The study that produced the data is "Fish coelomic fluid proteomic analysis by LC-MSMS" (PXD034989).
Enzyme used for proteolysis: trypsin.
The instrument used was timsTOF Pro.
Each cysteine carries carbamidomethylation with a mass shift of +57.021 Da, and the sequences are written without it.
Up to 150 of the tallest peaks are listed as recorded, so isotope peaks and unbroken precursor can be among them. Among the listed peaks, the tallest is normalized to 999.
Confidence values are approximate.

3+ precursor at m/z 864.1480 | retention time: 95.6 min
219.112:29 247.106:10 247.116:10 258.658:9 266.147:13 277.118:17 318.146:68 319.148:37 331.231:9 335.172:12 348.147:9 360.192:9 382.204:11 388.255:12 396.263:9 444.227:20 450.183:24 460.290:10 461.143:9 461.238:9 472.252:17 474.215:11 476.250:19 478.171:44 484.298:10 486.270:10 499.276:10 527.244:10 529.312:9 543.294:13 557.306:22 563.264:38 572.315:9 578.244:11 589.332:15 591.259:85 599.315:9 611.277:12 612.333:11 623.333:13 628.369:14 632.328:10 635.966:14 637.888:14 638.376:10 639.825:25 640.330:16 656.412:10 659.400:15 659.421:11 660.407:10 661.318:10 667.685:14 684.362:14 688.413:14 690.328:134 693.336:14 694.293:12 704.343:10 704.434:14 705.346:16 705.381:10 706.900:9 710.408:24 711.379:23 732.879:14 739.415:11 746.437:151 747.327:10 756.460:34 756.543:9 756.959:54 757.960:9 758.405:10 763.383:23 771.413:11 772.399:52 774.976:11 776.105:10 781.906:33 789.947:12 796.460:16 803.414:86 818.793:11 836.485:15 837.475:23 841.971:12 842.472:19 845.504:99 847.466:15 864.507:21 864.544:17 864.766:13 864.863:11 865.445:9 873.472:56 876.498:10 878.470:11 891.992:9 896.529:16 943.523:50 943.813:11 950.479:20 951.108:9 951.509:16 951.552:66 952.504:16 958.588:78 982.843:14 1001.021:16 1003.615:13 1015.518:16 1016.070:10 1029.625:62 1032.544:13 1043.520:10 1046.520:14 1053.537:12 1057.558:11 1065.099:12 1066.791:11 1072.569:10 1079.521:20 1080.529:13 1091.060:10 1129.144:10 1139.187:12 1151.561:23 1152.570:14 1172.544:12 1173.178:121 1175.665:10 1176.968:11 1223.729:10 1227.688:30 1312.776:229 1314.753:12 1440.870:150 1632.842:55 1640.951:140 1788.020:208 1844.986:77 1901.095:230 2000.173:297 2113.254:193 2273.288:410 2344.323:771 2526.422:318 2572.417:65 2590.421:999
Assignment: M[Oxidation]VACIVLFEAKPSVALVSSLAGALK
Match confidence: 99%
Modified residues: oxidation on M1 | Molecular formula: C117H200N28O33S2 | Calculated mass: 2589.4274 Da | Intensity explained: 73% | Bond coverage: 17 of 24
Fragment matches:
- y(3), 331.23
- y(4), 388.26
- y(7), 659.40
- y(8), 746.44
- y(9), 845.50
- y(10), 958.59
- y(11), 1029.63
- y(14), 1312.78
- y(15), 1440.87
- y(16)++, 756.46
- y(17), 1640.95
- y(18), 1788.02
- y(19), 1901.10
- y(20), 2000.17
- y(21), 2113.25
- y(22), 2273.29
- y(23), 2344.32
- b(2), 247.11
- b(3), 318.15
- b(4), 478.17
- b(5), 591.26
- b(6), 690.33
- b(7), 803.41
- b(8), 950.48
- b(9), 1079.52
- b(11)++, 639.83
- b(15), 1632.84
- b(16)++, 873.47
- b(17), 1844.99
- b(7)-CH4SO, 739.42
- b(9)-CH4SO, 1015.52
- b(14)-H2O++, 772.40
- b(19)-H2O++, 1001.02
- b(20)-H2O++, 1057.56
- a(2), 219.11
- a(4), 450.18
- a(5), 563.26
- precursor, 2590.42
- FE internal, 277.12
- VACI internal, 444.23
- LFEA internal, 461.24
- FEAK internal, 476.25
- CIVL internal, 486.27
- b(11)++ isotope, 640.33
- y(7) isotope, 660.41
- y(16)++ isotope, 756.96
- b(9) isotope, 1080.53